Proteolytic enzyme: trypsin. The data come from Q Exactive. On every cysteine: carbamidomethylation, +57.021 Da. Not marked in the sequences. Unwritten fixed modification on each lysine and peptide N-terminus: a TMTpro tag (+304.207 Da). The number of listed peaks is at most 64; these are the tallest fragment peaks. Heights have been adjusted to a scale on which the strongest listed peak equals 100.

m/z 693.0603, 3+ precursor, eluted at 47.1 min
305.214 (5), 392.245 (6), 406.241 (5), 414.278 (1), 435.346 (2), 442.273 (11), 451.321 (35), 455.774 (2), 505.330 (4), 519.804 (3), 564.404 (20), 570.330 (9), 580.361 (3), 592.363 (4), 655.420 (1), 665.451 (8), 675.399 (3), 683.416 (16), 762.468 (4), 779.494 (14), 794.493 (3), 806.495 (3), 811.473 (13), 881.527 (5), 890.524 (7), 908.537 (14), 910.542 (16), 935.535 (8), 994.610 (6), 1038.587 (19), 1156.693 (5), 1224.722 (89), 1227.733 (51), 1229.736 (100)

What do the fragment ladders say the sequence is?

Precursor (3+) at m/z 693.0603: neutral mass 2076.159 Da.

y ladder (C-terminus first), start = water + proton (19.018):
y1 451.321: +432.303 = K(+304.21)
y2 564.404: +113.083 = L/I
y3 665.451: +101.047 = T
y4 779.494: +114.043 = N
y5 908.537: +129.043 = E
The whole peptide (MH+) lies 1168.63 above the last y ion, matching an open gap

Beginning at a proton (1.007), read the b ions from the N-terminus:
b1 442.273: +441.266 = H with the terminal +304.21
b2 570.330: +128.057 = Q
b3 683.416: +113.086 = L/I
b4 811.473: +128.057 = Q
b5 910.542: +99.069 = V

Joining the ladders at b 910.542 and y 908.537: 259.09 = a gap consistent with C(+57.02) + V, or M + Q

These singly charged ions give only part of the sequence: HQLQV[259.09 Da]ENTLK. L is written for L/I.

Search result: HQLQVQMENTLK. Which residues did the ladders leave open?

259.09: QM, 259.099 by calculation
Its calculated mass is 2076.165 Da, and the precursor gives 2076.159.

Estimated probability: 99%
Identified fragments: intact tag = 305.214 | b4 2+ = 406.241 | a1 = 414.278 | b1 = 442.273 | y1 = 451.321 | b5 2+ = 455.774 | b6 2+ = 519.804 | y2 = 564.404 | b2 = 570.330 | a3 = 655.420 | y3 = 665.451 | b3 = 683.416 | y4-NH3 = 762.468 | y4 = 779.494 | b4 = 811.473 | y5-H2O = 890.524 | y5 = 908.537 | b5 = 910.542